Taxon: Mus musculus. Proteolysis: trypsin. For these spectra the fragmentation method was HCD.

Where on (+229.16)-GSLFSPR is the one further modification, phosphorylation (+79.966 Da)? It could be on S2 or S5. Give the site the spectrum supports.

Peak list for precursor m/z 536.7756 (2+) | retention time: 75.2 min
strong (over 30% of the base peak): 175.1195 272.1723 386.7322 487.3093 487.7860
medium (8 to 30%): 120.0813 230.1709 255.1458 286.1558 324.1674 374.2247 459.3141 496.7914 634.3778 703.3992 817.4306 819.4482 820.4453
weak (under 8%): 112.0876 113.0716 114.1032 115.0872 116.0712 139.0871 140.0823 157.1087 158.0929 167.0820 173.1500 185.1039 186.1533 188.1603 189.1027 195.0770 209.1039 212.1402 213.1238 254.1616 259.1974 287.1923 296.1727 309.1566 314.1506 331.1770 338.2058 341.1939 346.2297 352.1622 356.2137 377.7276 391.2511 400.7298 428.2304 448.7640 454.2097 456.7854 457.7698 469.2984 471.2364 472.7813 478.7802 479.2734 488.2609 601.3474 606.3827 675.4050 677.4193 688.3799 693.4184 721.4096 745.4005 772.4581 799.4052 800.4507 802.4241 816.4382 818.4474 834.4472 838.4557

S5, not S2, is consistent with b(2) at 374.2247, b(3) at 487.3093 and b(4) at 634.3778. Site: S5. Peptide: (+229.16)-GSLFS(+79.97)PR.

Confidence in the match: 99%
Labelled peaks: 175.12 is y(1) +R | 272.17 is y(2) +P | 287.19 is b(1) +(+229.16)-G | 374.22 is b(2) +S | 487.31 is b(3) +L | 634.38 is b(4) +F | 157.11 is y(1)-H2O | 158.09 is y(1)-NH3 | 254.16 is y(2)-H2O | 255.15 is y(2)-NH3 | 341.19 is y(3)-H3PO4 | 488.26 is y(4)-H3PO4 | 601.35 is y(5)-H3PO4 | 688.38 is y(6)-H3PO4 | 356.21 is b(2)-H2O | 469.30 is b(3)-H2O | 703.40 is b(5)-H3PO4 | 800.45 is b(6)-H3PO4 | 259.20 is a(1) | 346.23 is a(2) | 459.31 is a(3) | 606.38 is a(4) | 487.79 is precursor-H3PO4^2 | 112.09 is Imm-R-NH3 | 120.08 is Imm-F | 230.17 is tag ion